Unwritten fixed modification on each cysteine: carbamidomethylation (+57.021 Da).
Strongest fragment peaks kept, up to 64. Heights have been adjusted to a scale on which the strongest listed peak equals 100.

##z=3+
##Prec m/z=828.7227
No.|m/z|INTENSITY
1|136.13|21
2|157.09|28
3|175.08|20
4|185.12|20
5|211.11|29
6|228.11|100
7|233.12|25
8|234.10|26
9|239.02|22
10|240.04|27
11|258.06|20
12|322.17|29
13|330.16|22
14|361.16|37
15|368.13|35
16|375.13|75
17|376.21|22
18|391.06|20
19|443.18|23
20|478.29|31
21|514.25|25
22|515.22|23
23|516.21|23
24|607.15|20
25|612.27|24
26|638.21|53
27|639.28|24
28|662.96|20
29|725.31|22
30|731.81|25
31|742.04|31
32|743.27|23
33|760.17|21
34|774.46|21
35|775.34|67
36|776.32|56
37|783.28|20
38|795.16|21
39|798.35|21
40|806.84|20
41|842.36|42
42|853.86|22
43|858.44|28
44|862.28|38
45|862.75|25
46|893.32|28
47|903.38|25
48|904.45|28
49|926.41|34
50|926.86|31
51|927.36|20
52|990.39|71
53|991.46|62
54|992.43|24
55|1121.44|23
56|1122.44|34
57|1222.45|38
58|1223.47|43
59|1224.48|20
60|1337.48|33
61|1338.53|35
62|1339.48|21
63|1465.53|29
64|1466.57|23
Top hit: INFLQQQFQDTMSQHCGVFR
Confidence: secure, 99%
Could also be: none
Modifications: only the fixed ones
Formula: C108H162N32O32S2
Theoretical neutral mass: 2483.1474 Da
Precursor mass error: -0.5 ppm
Bonds covered: 14 of 19
From protein: Succinate dehydrogenase flavoprotein subunit (Tery_2474, Q111Z1)
Residues whose order the peaks leave open: I1-N2, L4-Q7, G17-V18
Peaks accounted for:
- 157.09: y1-H2O
- 175.08: y1
- 211.11: y3^2 or b2-NH3
- 228.11: b2
- 322.17: y2
- 375.13: b3
- 376.21: b3+i
- 478.29: y4
- 612.27: y10^2
- 638.21: y5
- 639.28: y5+i
- 775.34: y6
- 806.84: y13^2
- 903.38: y7
- 990.39: y8
- 1121.44: y9
- 1222.45: y10
- 1337.48: y11
- 1465.53: y12
- 1466.57: y12+i

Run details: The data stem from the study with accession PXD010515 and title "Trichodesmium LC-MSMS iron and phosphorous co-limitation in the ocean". Organism of origin: Trichodesmium erythraeum IMS101. Sample details: strain: IMS101. Protease for the digest: trypsin. Data acquired on Orbitrap Fusion. MS2 resolution: low (0.5 m/z tolerance).